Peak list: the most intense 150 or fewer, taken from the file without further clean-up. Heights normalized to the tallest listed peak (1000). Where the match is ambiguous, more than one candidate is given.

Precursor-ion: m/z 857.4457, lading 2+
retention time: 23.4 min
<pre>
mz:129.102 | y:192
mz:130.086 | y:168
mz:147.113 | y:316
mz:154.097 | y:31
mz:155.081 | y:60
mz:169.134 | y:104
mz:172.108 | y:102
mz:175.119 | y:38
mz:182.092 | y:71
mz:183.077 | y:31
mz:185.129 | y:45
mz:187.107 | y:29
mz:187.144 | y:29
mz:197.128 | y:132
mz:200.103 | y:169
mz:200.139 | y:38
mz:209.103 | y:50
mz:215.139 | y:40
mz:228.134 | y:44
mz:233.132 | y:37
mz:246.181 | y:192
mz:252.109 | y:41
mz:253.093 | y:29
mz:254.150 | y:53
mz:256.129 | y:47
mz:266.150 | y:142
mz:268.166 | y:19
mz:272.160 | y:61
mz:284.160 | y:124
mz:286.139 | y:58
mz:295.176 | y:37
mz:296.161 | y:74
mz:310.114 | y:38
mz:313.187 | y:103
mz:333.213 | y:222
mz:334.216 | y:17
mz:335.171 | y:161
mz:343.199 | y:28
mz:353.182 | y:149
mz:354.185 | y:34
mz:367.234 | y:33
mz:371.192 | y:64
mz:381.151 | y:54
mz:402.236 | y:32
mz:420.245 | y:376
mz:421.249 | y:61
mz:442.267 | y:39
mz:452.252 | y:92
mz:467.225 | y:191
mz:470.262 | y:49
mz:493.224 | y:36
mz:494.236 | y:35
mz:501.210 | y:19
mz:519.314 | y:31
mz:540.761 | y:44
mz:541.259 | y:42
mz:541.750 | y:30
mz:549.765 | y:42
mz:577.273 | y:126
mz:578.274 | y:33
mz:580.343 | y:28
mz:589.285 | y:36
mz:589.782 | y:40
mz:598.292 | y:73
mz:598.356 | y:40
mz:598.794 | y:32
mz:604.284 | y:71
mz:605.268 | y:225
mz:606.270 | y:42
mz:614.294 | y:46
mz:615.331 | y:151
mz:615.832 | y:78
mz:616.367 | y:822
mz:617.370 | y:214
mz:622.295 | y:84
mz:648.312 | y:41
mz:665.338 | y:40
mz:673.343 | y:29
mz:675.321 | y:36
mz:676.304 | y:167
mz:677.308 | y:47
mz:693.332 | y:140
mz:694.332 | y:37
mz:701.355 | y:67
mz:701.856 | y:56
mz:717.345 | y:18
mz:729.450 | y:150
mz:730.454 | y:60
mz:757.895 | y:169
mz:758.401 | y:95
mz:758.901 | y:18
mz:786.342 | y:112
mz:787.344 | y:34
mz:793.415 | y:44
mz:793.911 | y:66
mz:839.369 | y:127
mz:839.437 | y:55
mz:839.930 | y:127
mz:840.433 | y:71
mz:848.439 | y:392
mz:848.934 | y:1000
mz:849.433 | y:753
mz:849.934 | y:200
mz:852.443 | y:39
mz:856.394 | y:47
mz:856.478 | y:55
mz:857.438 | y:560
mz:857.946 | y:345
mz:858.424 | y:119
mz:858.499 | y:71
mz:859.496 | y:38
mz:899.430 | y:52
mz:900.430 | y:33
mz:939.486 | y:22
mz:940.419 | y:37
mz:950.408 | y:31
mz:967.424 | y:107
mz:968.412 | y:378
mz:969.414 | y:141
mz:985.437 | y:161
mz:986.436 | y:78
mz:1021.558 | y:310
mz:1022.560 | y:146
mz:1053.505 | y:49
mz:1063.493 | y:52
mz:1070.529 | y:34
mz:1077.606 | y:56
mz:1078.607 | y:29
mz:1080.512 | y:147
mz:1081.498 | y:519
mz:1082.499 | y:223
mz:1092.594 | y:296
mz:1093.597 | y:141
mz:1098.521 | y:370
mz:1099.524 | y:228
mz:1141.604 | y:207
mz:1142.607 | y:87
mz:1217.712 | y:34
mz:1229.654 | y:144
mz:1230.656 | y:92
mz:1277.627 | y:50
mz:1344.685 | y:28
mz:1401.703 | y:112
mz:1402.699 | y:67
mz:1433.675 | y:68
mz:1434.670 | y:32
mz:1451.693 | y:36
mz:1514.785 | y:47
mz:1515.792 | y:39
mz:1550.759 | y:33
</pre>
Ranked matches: {"QALGDHAYEIPVSSVK": "99%"}
Modified residues: none
Calculated monoisotopic mass: 1712.8733 Da
Backbone bonds with an ion: 14 of 15
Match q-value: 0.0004
Protein's organism: Coprothermobacter proteolyticus
Precursor neutral mass: 1712.877 Da
Peaks accounted for: 848.93 (parent-NH3^2+) | 616.37 (y6) | 849.43 (parent-NH3^2+ 13C) | 1081.50 (b10-NH3) | 848.44 (parent-H2O^2+) | 968.41 (b9-NH3) | 420.25 (y4) | 1098.52 (b10) | 147.11 (y1) | 1021.56 (y9) | 1092.59 (y10) | 1099.52 (b10 13C) | 605.27 (b6-NH3) | 1082.50 (b10-NH3 13C) | 333.21 (y3) | 617.37 (y6 13C) | 849.93 (parent-NH3^2+ 13C2) | 129.10 (y1-H2O) | 246.18 (y2) | 467.23 (b5-H2O) | 200.10 (b2) | 757.90 (y14^2+) | 130.09 (y1-NH3) | 676.30 (b7-NH3) | 985.44 (b9) | 615.33 (y11^2+) | 729.45 (y7) | 353.18 (b4-NH3) | 1080.51 (b10-H2O) | 1022.56 (y9 13C) | 1229.65 (y11) | 266.15 (internal-PVS-H2O) | 1093.60 (y10 13C) | 969.41 (b9-NH3 13C) | 693.33 (b7) | 197.13 (internal-PV) | 839.37 (b8-NH3) | 284.16 (internal-PVS) | 1401.70 (y13) | 967.42 (b9-H2O) | 169.13 (internal-PV-CO) | 313.19 (b3) | 172.11 (a2) | 758.40 (y14^2+ 13C) | 1230.66 (y11 13C) | 622.30 (b6) | 986.44 (b9 13C) | 615.83 (y11^2+ 13C) | 296.16 (b3-NH3) | 598.29 (b11^2+) | 604.28 (b6-H2O) | 182.09 (b2-H2O) | 1402.70 (y13 13C) | 701.36 (y13^2+) | 793.91 (y15^2+ 13C) | 371.19 (internal-PVSS) | 421.25 (y4 13C) | 730.45 (y7 13C) | 286.14 (internal-LGD) | 701.86 (y13^2+ 13C) | 381.15 (internal-GDHA) | 209.10 (internal-HA) | 1277.63 (b12-NH3) | 470.26 (internal-PVSSV) | 677.31 (b7-NH3 13C) | 1514.79 (y14) | 185.13 (internal-AL) | 793.42 (y15^2+) | 540.76 (b10-H2O^2+) | 541.26 (b10-H2O^2+ 13C) | 549.77 (b10^2+) | 606.27 (b6-NH3 13C) | 665.34 (a7) | 589.78 (b11-NH3^2+) | 598.36 (y6-H2O) | 1515.79 (y14 13C) | 310.11 (internal-GDH) | 694.33 (b7 13C) | 295.18 (b3-H2O) | 675.32 (b7-H2O) | 493.22 (b9^2+) | 589.29 (b11-H2O^2+) | 1451.69 (b14-NH3) | 354.19 (b4-NH3 13C) | 1070.53 (a10) | 1550.76 (b15-NH3) | 598.79 (b11^2+ 13C) | 402.24 (y4-H2O) | 519.31 (y5) | 183.08 (b2-NH3) | 253.09 (internal-DH) | 187.11 (internal-VS) | 1344.69 (y12) | 501.21 (internal-HAYE) | 758.90 (y14^2+ 13C2) | 334.22 (y3 13C)

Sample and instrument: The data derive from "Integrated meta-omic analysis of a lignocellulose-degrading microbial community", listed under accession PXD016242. Conditions of this sample: organism: SEM1b microbial consortium (Ruminiclostridium thermocellum, Coprothermobacter proteolyticus, Methanothermobacter thermautotrophicus and others); material: cells from culture; medium: spruce cellulose medium; time: 38 h. Digestion protease: trypsin. Fragment spectra were generated by HCD and measured on Q Exactive.